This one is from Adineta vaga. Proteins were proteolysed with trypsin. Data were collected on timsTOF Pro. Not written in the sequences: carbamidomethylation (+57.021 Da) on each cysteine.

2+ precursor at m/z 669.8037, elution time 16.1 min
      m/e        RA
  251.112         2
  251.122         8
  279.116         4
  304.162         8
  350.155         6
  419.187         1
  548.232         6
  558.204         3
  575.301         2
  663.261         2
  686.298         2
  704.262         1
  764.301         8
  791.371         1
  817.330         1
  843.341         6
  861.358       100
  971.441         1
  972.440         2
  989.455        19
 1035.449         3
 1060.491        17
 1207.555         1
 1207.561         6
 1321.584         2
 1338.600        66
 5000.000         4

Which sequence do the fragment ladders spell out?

Charge 2+ and m/z 669.8037 put the neutral mass of the precursor at 1337.593 Da.

y ladder, read from the C-terminal end, beginning with water plus a proton (19.018):
y2 304.162: +285.144 = a mass that would fit E + R, or V + W
y3 419.187: +115.025 = D
y4 548.232: +129.045 = E
y5 663.261: +115.029 = D
y6 764.301: +101.040 = T
y7 861.358: +97.057 = P
y8 989.455: +128.097 = K
y9 1060.491: +71.036 = A
y10 1207.561: +147.070 = F
Gap between the last y ion and the whole peptide (MH+): 131.04 = M

Take a proton (1.007) as the start and read the b series from the N-terminus:
b2 279.116: +278.109 = a mass that would fit D + Y, or F + M
b3 350.155: +71.039 = A
b5 575.301: +225.146 = a mass that would fit K + P
b7 791.371: +216.070 = a mass that would fit D + T, or E + S
b9 1035.449: +244.078 = a mass that would fit D + E, or M(+15.99) + P
(MH+ - H2O) less the final b ion: 285.14 = a mass that would fit E + R, or V + W

These steps get as far as MFAKPTDED[285.144], leaving the gaps open.

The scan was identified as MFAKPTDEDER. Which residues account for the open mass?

285.144 = ER (calculated 285.144)
Peptide mass: 1337.592 Da (calculated).

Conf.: 0.99
Peak annotations: y7+ (861.358) | precursor+ (1338.600) | y8+ (989.455) | y9+ (1060.491) | y2+ (304.162) | a2+ (251.122) | y6+ (764.301) | y10+ (1207.561) | y4+ (548.232) | y7-H2O+ (843.341) | b3+ (350.155) | b2+ (279.116) | b9+ (1035.449) | int(PTDED) (558.204) | y5+ (663.261) | y8-NH3+ (972.440) | b5+ (575.301) | y3+ (419.187) | b7+ (791.371) | y8-H2O+ (971.441)